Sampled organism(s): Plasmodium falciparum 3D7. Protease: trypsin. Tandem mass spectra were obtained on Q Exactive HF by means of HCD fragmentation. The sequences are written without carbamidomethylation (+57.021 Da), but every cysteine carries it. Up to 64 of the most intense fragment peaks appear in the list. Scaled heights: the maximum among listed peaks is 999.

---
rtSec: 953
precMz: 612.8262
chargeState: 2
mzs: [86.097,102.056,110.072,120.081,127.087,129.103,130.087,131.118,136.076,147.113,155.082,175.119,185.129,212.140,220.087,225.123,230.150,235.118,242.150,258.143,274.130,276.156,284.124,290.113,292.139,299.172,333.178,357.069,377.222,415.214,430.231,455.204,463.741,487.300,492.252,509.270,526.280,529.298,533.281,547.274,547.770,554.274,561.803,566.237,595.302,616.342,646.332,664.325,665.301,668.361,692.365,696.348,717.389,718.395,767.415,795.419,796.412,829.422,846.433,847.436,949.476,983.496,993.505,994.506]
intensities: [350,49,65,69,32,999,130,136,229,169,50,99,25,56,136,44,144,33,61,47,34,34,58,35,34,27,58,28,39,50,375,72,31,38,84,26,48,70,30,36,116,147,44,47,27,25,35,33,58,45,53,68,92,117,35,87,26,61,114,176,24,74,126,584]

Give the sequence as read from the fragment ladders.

Taking the precursor at m/z 612.8262 with its charge of 2+, we get a neutral mass of 1223.638 Da.

y ladder as read from the C-terminus, with water plus a proton (19.018) as the base:
y1 147.113: +128.095 = K
y2 276.156: +129.043 = E
y3 333.178: +57.022 = G
y4 430.231: +97.053 = P
y5 529.298: +99.067 = V
y6 692.365: +163.067 = Y
y7 829.422: +137.057 = H
y9 983.496: +154.074 = a gap that fits G + P (order open)
Spacing between the final y ion and MH+: 241.15 = a gap that fits L/I + Q (order open)

The b ions, taken from the N-terminus, build up from a proton (1.007):
b2 242.150: +241.143 = a gap that fits L/I + Q (order open)
b3 299.172: +57.022 = G
b5 533.281: +234.109 = a gap that fits A + Y, or F + S, or H + P (order open)
b6 696.348: +163.067 = Y
b7 795.419: +99.071 = V

Given the precursor mass, the b ion at 299.172 and the y ion at 829.422 break bonds that are 97.06 apart: P

Result: [241.143 Da]GPHYVPGEK, incomplete where a mass is shown.

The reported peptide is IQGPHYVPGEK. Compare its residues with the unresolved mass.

241.143 Da is IQ, whose residues add up to 241.143.
The whole peptide comes to 1223.630 Da, against 1223.638 measured.

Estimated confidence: 99%
Explained peaks: Imm-L/I = 86.097 | Imm-E = 102.056 | Imm-H = 110.072 | y(1)-H2O = 129.103 | y(1)-NH3 = 130.087 | Imm-Y = 136.076 | y(1) = 147.113 | b(2)-NH3 = 225.123 | b(2) = 242.150 | y(2)-H2O = 258.143 | y(2) = 276.156 | internal PGE = 284.124 | internal GPH = 292.139 | b(3) = 299.172 | y(3) = 333.178 | y(7) 2+ = 415.214 | y(4) = 430.231 | internal GPHY = 455.204 | y(8) 2+ = 463.741 | y(9) 2+ = 492.252 | y(5) = 529.298 | b(5) = 533.281 | y(10)-H2O 2+ = 547.274 | y(10)-NH3 2+ = 547.770 | y(6) = 692.365 | b(6) = 696.348 | b(7) = 795.419 | y(7) = 829.422 | y(9) = 983.496